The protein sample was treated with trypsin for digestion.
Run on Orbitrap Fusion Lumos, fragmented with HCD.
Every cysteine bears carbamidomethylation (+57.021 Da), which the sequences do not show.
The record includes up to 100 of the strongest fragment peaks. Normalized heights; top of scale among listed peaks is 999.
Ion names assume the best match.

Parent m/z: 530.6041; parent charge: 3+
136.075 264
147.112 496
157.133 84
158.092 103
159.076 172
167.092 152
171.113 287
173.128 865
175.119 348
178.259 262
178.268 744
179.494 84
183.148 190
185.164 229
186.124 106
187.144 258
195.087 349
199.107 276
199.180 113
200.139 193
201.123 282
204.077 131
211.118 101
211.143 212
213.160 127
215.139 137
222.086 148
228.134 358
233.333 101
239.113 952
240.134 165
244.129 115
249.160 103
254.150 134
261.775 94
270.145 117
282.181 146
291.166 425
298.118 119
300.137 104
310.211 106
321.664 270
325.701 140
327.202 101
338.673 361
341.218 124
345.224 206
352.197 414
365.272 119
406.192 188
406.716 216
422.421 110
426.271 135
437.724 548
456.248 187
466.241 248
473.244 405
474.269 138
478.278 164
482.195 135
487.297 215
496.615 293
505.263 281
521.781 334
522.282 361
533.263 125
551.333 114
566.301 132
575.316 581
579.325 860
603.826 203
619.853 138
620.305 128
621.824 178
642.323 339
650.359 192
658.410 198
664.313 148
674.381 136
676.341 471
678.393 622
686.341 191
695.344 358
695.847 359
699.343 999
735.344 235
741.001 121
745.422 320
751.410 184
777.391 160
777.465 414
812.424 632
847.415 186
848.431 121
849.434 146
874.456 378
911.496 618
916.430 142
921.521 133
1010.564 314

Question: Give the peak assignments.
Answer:
b13-18^2+ 699.343
a2 173.128
y5 575.316
y8 874.456
y12^2+ 13C 695.847
y12^2+ 695.344
y1 175.119
y7 745.422
b2 201.123
y3 345.224
y12-18^2+ 686.341
y4-18 456.248
y11-18^2+ 621.824
b8 916.430
y4 474.269
y6 674.381
y10^2+ 566.301
y1-17 158.092

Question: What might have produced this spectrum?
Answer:
  SLEEEKEAVTEAVR (confidence 0.99)

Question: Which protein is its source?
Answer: Serine--tRNA ligase, mitochondrial (SARS2, A0A8I5N0A3, Papio anubis), residues 105 to 118.

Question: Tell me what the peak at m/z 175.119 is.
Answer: The annotation at m/z 175.119 is y1, which stands for the last residue (R), charge 1+.